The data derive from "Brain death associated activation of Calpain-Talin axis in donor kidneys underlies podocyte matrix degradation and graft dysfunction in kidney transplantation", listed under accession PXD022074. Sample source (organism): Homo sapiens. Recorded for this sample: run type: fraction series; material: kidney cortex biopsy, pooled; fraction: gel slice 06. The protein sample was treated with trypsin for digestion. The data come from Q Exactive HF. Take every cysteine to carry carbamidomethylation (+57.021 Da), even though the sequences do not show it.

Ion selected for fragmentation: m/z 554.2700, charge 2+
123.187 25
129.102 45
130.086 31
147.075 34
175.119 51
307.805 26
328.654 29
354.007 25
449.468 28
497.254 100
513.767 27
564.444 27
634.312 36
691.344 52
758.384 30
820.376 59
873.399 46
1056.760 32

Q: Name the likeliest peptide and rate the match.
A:
1. SSLEGHGQHR	99%

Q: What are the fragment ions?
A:
| m/z | ion |
|---|---|
| 175.119 | y1 +R |
| 497.254 | y4 +GQH |
| 634.312 | y5 +H |
| 820.376 | y7 +EG |
| 147.075 | a2 |

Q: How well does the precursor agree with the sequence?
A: The calculated m/z comes out at 554.2681, for an error of +3.4 ppm.

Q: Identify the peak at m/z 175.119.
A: Ion: y1. m/z: 175.119. Corresponds to the last residue (R), charge 1+.

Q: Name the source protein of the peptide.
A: FERM, ARHGEF and pleckstrin domain-containing protein 2 (FARP2, O94887), residues 895 to 904.